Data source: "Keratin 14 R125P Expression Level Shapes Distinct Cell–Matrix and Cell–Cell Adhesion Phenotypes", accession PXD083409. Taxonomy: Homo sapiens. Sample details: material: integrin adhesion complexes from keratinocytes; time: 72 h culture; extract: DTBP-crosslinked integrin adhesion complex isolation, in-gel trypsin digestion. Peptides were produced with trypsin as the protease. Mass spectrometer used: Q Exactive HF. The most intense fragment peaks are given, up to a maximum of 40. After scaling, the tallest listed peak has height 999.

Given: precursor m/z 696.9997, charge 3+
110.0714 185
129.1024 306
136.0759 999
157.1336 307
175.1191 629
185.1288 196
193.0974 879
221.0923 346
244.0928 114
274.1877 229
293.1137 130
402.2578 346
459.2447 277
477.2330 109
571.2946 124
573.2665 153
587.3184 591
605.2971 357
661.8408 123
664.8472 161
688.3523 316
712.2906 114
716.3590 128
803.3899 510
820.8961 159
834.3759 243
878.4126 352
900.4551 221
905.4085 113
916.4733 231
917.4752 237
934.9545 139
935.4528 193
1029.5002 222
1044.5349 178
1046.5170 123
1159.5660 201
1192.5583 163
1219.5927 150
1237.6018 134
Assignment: GYLN[Deamidated]KDTHDQLSEPSEVR (98%)
Modifications: deamidation on N4 | Molecular formula: C88H137N25O34 | Error: +0.6 ppm | Matched intensity: 59% | Backbone bonds with an ion: 11 of 17 | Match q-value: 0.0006 | Organism: Homo sapiens | Order not shown by the fragments: G1-Y2, K5-H8, P14-E16
Explained peaks:
  110.0714 imm. H
  136.0759 imm. Y
  175.1191 y1
  193.0974 a2
  221.0923 b2
  244.0928 int(DQ)
  274.1877 y2
  587.3184 y5
  716.3590 y6
  803.3899 y7
  820.8961 y14^2
  878.4126 y15^2
  916.4733 y8
  917.4752 y8 iso1
  934.9545 y16^2
  935.4528 y16^2 iso1
  1044.5349 y9
  1159.5660 y10